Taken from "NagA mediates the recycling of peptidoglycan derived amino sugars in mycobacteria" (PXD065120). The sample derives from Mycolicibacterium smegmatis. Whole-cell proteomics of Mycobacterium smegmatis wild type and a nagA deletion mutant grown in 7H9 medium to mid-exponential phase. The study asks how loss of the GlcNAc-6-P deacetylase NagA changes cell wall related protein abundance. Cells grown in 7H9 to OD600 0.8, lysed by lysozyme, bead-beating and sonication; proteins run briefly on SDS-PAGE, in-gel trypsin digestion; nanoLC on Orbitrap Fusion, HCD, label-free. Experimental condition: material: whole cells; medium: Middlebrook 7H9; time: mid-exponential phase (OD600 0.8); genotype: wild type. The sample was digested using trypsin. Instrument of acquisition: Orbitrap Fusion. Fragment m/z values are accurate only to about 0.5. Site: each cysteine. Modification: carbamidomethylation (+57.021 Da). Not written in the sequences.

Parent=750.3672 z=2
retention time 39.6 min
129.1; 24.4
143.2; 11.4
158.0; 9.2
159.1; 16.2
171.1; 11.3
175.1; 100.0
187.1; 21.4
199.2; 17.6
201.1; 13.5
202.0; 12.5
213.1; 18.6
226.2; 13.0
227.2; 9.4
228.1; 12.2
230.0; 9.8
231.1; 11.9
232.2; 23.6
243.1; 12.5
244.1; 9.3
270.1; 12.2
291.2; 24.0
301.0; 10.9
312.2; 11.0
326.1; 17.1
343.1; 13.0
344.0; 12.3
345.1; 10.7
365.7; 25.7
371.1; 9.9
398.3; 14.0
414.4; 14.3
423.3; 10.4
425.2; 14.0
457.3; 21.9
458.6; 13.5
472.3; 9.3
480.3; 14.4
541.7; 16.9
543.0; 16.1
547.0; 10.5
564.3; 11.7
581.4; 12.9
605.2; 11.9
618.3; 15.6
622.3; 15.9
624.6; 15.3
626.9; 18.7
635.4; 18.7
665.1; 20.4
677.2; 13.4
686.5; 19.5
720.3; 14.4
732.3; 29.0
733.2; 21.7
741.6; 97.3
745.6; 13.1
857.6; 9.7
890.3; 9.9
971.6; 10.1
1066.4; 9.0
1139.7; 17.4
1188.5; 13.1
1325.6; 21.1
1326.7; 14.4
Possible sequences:
- ETLMEEADRLHR (confidence 99%)
Molecular formula: C61H102N20O22S
Theoretical neutral mass: 1498.7198 Da
Mass error: +0.0 ppm
Bonds covered: 5 of 11
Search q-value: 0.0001
From protein: Nuclease (MSMEI_0363, I7G300)
Taxon: Mycolicibacterium smegmatis
Observed mass: 1498.720 Da
Stretches of unproven order: E1-T2, L3-D8
Peak identities:
| m/z | ion |
|---|---|
| 175.1 | y1 +R |
| 312.2 | y2 +H |
| 425.2 | y3 +L |
| 581.4 | y4 +R |
| 635.4 | y10++ |
| 231.1 | b2 +ET |
| 1188.5 | b10 |
| 1325.6 | b11 +H |
| 158.0 | y1-NH3 |
| 564.3 | y4-NH3 |
| 213.1 | b2-H2O |
| 326.1 | b3-H2O |
| 457.3 | b4-H2O |
| 741.6 | prec-H2O++ |
| 1326.7 | b11 13C |